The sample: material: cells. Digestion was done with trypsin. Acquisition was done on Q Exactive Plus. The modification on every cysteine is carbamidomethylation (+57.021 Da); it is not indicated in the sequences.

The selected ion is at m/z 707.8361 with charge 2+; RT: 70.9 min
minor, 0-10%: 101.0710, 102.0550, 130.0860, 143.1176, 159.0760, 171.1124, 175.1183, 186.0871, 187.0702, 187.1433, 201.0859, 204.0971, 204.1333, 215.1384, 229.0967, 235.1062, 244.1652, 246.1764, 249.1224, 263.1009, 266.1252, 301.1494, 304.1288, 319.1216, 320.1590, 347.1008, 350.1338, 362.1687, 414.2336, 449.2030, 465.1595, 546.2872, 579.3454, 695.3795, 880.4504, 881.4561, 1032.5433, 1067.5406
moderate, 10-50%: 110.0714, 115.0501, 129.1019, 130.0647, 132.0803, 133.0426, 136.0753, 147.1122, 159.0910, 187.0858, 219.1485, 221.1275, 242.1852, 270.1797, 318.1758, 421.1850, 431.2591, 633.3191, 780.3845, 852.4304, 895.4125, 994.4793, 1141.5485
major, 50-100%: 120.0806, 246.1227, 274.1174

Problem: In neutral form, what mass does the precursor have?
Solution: With 1.00728 as the proton mass, (m/z − 1.00728) × 2 = 1413.658 Da.

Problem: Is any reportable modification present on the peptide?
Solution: None.

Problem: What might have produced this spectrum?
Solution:
1. SWFVDFSDLNGK (confidence 99%)

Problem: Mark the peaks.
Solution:
ion	m/z
y1	147.1122
y2	204.1333
y3	318.1758
y4	431.2591
y5	546.2872
y6	633.3191
y7	780.3845
y8	895.4125
y9	994.4793
y10	1141.5485
b2	274.1174
b3	421.1850
y1-H2O	129.1019
y1-NH3	130.0860
y3-NH3	301.1494
y4-NH3	414.2336
a2	246.1227
FS internal	235.1062
DF internal	263.1009
DFS internal	350.1338
FVD internal	362.1687
VDFS internal	449.2030
DFSD internal	465.1595
F immonium	120.0806
W immonium	159.0910

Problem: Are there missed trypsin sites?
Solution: Count: 0.

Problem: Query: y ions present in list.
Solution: y1, y2, y3, y4, y5, y6, y7, y8, y9 and y10.

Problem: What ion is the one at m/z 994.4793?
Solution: The peak at m/z 994.4793 is the ion y9, which here means the last 9 residues (VDFSDLNGK), charge 1+.